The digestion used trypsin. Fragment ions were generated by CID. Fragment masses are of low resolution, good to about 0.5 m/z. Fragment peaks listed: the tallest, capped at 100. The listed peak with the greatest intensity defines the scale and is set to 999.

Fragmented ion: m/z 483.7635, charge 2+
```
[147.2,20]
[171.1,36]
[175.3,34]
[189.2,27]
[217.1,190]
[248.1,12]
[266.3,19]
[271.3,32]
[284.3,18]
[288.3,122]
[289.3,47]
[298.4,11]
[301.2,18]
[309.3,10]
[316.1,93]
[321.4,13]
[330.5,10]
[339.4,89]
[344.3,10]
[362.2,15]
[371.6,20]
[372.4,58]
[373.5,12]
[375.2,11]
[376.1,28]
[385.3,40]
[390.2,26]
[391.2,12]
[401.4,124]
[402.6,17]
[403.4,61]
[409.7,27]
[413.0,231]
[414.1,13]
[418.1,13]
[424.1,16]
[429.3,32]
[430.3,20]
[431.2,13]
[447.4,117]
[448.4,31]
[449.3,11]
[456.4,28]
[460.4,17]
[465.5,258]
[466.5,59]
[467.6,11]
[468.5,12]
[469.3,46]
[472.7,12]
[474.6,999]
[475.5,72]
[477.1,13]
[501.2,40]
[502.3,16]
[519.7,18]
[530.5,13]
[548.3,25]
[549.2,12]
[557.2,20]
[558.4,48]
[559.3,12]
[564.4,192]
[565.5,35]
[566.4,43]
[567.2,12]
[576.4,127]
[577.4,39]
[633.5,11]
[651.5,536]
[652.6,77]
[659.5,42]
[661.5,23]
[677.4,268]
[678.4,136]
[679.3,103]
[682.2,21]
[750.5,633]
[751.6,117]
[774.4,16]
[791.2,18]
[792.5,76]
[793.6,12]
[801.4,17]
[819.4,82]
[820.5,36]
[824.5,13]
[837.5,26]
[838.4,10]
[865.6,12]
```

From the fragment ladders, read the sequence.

The neutral mass is 965.512 Da for the 2+ precursor at m/z 483.7635.

The y ladder begins at 19.018 (water plus a proton) and is read from the C-terminus:
y1 175.3: +156.3 = R
y2 288.3: +113.0 = L/I
y3 401.4: +113.1 = L/I
y4 564.4: +163.0 = Y
y5 651.5: +87.1 = S
y6 750.5: +99.0 = V
The whole peptide (MH+) lies 216.0 above the last y ion, matching tentatively C + L/I, or D + T, or E + S, order unknown

The b ladder begins at 1.007 (a proton) and is read from the N-terminus:
b2 217.1: +216.1 = tentatively C + L/I, or D + T, or E + S, order unknown
b3 316.1: +99.0 = V
b4 403.4: +87.3 = S
b5 566.4: +163.0 = Y
b7 792.5: +226.1 = tentatively E + P, or L/I + L/I, order unknown
Final b -> MH+ less water: 156.0 = R

Partial sequence: (216.1 Da)VSYLLR. Mass does not tell L from I, so L stands for either.

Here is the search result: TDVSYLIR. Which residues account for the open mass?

216.1 = TD (calculated 216.075)
Calculated mass 965.518 Da; observed 965.512 Da.

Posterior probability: 90%
Assignments: y(1) (175.3), a(2) (189.2), b(2) (217.1), y(2)-NH3 (271.3), y(2) (288.3), b(3) (316.1), b(4)-H2O (385.3), y(3) (401.4), y(3) M+1 (402.6), b(4) (403.4), prec-H2O(2+) (474.6), b(5)-H2O (548.3), b(5)-H2O M+1 (549.2), y(4) (564.4), y(4) M+1 (565.5), b(5) (566.4), b(5) M+1 (567.2), y(5) (651.5), y(5) M+1 (652.6), b(6)-H2O (661.5), y(6) (750.5), y(6) M+1 (751.6), b(7) (792.5), b(7) M+1 (793.6)